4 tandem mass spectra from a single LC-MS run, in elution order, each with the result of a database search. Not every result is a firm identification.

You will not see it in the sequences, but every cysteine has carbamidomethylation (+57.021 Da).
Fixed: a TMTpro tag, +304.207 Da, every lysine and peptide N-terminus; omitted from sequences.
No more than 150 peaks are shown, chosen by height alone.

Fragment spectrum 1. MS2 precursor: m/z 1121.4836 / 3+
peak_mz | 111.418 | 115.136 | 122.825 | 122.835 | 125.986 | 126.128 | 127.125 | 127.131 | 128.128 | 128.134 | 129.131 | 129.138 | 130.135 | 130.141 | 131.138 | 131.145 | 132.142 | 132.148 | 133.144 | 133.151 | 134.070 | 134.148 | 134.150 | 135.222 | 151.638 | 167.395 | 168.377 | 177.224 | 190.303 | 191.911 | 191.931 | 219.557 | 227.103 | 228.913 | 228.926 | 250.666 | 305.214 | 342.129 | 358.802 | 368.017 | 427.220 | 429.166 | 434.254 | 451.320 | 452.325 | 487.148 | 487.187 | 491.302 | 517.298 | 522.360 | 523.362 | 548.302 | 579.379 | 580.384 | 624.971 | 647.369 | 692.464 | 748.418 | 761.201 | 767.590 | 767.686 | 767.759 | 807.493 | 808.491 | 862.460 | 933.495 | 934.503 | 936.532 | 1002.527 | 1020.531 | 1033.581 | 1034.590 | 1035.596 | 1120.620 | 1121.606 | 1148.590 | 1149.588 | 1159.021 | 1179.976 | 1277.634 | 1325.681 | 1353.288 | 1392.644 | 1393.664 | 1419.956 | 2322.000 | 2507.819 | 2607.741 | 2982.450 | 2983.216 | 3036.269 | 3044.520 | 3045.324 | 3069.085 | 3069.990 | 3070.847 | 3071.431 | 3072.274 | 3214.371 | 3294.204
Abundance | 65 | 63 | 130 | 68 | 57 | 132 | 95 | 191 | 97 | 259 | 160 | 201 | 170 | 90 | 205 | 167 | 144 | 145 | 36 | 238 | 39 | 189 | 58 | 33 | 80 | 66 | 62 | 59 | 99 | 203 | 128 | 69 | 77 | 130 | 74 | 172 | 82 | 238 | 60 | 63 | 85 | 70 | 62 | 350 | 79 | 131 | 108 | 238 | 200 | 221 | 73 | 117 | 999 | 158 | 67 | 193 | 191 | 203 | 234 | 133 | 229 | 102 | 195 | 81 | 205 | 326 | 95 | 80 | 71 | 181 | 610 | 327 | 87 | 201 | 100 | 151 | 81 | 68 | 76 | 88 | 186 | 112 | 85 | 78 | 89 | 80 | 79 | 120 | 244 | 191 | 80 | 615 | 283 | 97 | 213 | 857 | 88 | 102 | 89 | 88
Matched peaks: 126.128 is reporter ion; 127.125 is reporter ion; 127.131 is reporter ion; 128.128 is reporter ion; 128.134 is reporter ion; 129.131 is reporter ion; 129.138 is reporter ion; 130.135 is reporter ion; 130.141 is reporter ion; 131.138 is reporter ion; 131.145 is reporter ion; 132.142 is reporter ion; 132.148 is reporter ion; 133.144 is reporter ion; 133.151 is reporter ion; 134.148 is reporter ion; 134.150 is reporter ion; 305.214 is tag ion; 342.129 is int PED; 434.254 is b1; 451.320 is y1; 452.325 is y1 isotope; 517.298 is y7++; 522.360 is y2; 523.362 is y2 isotope; 548.302 is b2; 579.379 is y3; 580.384 is y3 isotope; 647.369 is b3; 692.464 is y4; 748.418 is b4; 807.493 is y5; 808.491 is y5 isotope; 862.460 is b5; 933.495 is b6; 934.503 is b6 isotope; 936.532 is y6; 1002.527 is b7-H2O; 1020.531 is b7; 1033.581 is y7; 1034.590 is y7 isotope; 1035.596 is y7 2nd isotope; 1148.590 is b8; 1149.588 is b8 isotope; 1277.634 is b9; 1392.644 is b10
First choice: ENVTNASQEDS(ph)DTGNDTS(ph)PEDIGAK
Conf.: 30%
Alternatives: ENVTNASQEDSDTGNDT(ph)S(ph)PEDIGAK, probability 25%; ENVTNASQEDSDT(ph)GNDTS(ph)PEDIGAK, probability 20%; ENVTNASQEDS(ph)DT(ph)GNDTSPEDIGAK, probability 10%; something else, probability 15%
Localization is not certain.
Neutral mass: 3361.429 Da

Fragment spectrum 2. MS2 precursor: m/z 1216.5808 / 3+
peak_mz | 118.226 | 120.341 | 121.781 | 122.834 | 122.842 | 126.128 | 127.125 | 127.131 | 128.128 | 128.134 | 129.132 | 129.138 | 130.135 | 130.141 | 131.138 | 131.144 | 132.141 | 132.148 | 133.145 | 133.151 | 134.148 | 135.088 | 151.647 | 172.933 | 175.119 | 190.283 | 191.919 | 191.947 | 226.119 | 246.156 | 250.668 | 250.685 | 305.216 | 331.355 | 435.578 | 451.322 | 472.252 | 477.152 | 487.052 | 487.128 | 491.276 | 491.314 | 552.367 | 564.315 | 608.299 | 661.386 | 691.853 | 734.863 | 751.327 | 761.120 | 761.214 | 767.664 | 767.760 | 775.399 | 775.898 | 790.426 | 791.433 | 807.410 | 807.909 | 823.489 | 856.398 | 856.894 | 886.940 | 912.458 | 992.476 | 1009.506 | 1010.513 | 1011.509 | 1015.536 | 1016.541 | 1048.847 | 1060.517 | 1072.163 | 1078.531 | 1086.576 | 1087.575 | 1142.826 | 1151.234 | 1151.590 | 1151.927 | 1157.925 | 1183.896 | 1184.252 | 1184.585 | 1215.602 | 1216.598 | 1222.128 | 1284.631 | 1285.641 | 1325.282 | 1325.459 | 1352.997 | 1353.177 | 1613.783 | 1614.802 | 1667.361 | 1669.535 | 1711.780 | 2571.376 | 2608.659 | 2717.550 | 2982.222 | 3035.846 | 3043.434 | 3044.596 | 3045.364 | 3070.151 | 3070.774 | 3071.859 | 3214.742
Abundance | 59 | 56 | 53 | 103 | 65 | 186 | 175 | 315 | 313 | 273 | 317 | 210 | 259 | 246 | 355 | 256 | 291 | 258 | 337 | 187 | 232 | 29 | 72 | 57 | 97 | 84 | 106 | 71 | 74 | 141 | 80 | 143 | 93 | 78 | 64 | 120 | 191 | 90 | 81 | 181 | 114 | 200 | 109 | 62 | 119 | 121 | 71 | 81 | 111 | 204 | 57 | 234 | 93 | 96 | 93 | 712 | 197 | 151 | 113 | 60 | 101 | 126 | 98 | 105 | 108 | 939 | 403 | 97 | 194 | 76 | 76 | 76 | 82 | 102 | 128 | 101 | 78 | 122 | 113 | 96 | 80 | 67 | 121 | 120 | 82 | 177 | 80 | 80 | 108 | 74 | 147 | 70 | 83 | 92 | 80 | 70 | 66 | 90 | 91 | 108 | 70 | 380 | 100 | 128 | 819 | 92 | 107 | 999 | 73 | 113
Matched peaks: 126.128 is reporter ion; 127.125 is reporter ion; 127.131 is reporter ion; 128.128 is reporter ion; 128.134 is reporter ion; 129.132 is reporter ion; 129.138 is reporter ion; 130.135 is reporter ion; 130.141 is reporter ion; 131.138 is reporter ion; 131.144 is reporter ion; 132.141 is reporter ion; 132.148 is reporter ion; 133.145 is reporter ion; 133.151 is reporter ion; 134.148 is reporter ion; 175.119 is y1; 246.156 is y2; 305.216 is tag ion; 472.252 is y4; 491.276 is b2; 608.299 is y11-H3PO4++; 661.386 is b4; 751.327 is y13++; 790.426 is b5; 791.433 is b5 isotope; 807.410 is y15-H3PO4++; 807.909 is y15-H3PO4++ isotope; 856.398 is y15++; 856.894 is y15++ isotope; 912.458 is y8; 992.476 is y9-NH3; 1009.506 is y9; 1010.513 is y9 isotope; 1011.509 is y9 2nd isotope; 1015.536 is b7; 1016.541 is b7 isotope; 1078.531 is y10-H3PO4; 1086.576 is b8; 1087.575 is b8 isotope; 1284.631 is b10-H3PO4; 1285.641 is b10-H3PO4 isotope; 1711.780 is y15
First choice: GEGLEPQAES(ph)PSVLGTPISTHS(ph)PPSQQPEAR
Conf.: 75%
Alternatives: GEGLEPQAESPS(ph)VLGTPISTHS(ph)PPSQQPEAR, probability 10%; GEGLEPQAESPSVLGT(ph)PISTHS(ph)PPSQQPEAR, probability 10%
Localization is not certain.
Neutral mass: 3646.721 Da

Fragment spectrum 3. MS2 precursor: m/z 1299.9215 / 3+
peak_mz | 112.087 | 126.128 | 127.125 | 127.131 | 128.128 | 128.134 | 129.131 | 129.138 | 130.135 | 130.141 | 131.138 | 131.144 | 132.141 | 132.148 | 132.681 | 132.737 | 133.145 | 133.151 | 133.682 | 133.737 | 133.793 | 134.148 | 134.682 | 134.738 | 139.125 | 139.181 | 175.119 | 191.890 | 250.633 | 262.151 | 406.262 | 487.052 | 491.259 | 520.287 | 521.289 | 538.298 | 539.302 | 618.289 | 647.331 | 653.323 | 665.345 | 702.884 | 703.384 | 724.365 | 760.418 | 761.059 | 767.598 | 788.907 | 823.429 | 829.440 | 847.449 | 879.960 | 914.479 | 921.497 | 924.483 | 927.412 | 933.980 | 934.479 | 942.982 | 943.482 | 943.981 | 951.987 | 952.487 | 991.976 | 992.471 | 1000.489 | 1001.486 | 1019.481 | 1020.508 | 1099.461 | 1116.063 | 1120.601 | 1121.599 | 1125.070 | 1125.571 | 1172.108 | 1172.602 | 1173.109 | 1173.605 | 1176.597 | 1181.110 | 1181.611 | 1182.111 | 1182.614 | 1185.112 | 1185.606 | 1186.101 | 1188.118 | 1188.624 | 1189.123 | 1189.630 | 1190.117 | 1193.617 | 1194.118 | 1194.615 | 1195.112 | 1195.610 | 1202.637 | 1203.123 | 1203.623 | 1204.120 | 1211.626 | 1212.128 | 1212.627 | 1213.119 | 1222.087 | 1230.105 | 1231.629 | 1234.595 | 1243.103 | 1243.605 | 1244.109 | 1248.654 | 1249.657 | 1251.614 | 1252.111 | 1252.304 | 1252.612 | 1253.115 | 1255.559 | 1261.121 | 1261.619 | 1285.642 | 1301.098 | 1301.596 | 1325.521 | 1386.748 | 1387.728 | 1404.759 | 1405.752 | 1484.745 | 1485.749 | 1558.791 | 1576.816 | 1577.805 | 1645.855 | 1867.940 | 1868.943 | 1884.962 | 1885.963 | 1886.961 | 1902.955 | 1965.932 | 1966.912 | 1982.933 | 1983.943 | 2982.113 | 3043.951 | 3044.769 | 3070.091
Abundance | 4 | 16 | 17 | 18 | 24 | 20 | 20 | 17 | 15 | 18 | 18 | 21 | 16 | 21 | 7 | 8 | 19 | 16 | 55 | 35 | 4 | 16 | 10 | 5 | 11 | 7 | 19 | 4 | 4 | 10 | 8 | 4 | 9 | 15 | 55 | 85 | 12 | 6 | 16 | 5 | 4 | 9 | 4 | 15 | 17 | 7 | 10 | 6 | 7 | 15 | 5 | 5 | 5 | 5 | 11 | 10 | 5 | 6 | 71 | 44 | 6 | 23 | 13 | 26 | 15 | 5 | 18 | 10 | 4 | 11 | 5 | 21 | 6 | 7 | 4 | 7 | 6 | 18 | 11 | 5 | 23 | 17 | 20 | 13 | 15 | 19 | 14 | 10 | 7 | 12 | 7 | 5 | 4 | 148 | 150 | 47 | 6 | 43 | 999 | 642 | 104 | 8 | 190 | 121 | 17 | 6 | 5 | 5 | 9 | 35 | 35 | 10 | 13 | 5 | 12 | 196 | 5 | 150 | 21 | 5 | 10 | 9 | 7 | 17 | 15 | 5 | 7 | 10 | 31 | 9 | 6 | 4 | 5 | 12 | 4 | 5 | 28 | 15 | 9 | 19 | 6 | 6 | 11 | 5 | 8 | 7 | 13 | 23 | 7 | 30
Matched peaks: 112.087 is immonium R-NH3; 126.128 is reporter ion; 127.125 is reporter ion; 127.131 is reporter ion; 128.128 is reporter ion; 128.134 is reporter ion; 129.131 is reporter ion; 129.138 is reporter ion; 130.135 is reporter ion; 130.141 is reporter ion; 131.138 is reporter ion; 131.144 is reporter ion; 132.141 is reporter ion; 132.148 is reporter ion; 133.145 is reporter ion; 133.151 is reporter ion; 134.148 is reporter ion; 175.119 is y1; 406.262 is b1; 521.289 is b2
First choice: TDS(ph)DVFVPYGFLYSRSDPTEQPS(ph)GLGPQM(ox)AR
Conf.: 20%
Alternatives: TDS(ph)DVFVPYGFLYSRS(ph)DPTEQPSGLGPQM(ox)AR, probability 5%; TDS(ph)DVFVPYGFLYS(ph)RSDPTEQPSGLGPQM(ox)AR, probability 5%; something else, probability 70%
Localization is not certain.
Neutral mass: 3896.743 Da

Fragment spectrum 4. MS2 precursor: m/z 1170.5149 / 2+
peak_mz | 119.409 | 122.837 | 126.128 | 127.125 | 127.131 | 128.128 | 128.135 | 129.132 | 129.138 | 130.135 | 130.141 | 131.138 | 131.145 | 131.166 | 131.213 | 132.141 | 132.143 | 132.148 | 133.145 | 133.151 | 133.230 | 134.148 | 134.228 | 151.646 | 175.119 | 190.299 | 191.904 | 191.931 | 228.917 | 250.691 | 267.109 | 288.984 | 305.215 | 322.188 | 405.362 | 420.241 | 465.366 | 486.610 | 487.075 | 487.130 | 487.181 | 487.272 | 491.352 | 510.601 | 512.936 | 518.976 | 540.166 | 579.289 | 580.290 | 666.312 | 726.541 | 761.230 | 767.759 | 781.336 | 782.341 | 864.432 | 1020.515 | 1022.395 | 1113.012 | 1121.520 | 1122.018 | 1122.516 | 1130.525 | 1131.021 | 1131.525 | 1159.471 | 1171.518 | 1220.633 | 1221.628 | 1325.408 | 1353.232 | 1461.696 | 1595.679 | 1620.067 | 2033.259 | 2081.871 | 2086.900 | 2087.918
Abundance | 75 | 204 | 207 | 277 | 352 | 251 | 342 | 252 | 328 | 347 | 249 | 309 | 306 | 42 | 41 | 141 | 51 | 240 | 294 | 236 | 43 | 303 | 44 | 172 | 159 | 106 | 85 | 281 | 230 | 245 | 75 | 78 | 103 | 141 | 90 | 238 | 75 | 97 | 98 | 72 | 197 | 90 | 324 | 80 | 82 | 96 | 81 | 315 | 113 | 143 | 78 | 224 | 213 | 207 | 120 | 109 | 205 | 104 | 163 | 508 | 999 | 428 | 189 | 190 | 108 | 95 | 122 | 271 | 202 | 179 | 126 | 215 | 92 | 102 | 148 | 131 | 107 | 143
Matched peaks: 126.128 is reporter ion; 127.125 is reporter ion; 127.131 is reporter ion; 128.128 is reporter ion; 128.135 is reporter ion; 129.132 is reporter ion; 129.138 is reporter ion; 130.135 is reporter ion; 130.141 is reporter ion; 131.138 is reporter ion; 131.145 is reporter ion; 132.141 is reporter ion; 132.143 is reporter ion; 132.148 is reporter ion; 133.145 is reporter ion; 133.151 is reporter ion; 134.148 is reporter ion; 175.119 is y1; 305.215 is tag ion; 322.188 is y2; 420.241 is b1; 579.289 is y4; 580.290 is y4 isotope; 666.312 is b3; 781.336 is b4; 782.341 is b4 isotope; 864.432 is y7; 1020.515 is y9; 1022.395 is b7-H3PO4; 1121.520 is parent-H3PO4++; 1122.018 is parent-H3PO4++ isotope; 1122.516 is parent-H3PO4++ 2nd isotope; 1220.633 is y11; 1221.628 is y11 isotope; 1461.696 is y14-H3PO4
First choice: DMDDGS(ph)DSLGVGLDQEFR
Conf.: 98%
Cleavages seen: 9 of 17; Neutral mass: 2339.015 Da; Stretches of unproven order: M2-D3, G5-D7, S8-L9, G10-V11, G12-D14, Q15-E16

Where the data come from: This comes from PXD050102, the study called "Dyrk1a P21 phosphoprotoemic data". The sample originates from Mus musculus. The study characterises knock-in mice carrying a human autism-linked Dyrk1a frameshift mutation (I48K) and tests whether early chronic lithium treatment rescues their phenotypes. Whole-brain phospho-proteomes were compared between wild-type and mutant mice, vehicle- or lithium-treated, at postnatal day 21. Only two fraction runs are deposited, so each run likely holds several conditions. The sample: material: whole brain; time: postnatal day 21; extract: phosphopeptide immunoaffinity enrichment. Proteins were proteolysed with trypsin. Data were collected with HCD fragmentation on Orbitrap Fusion.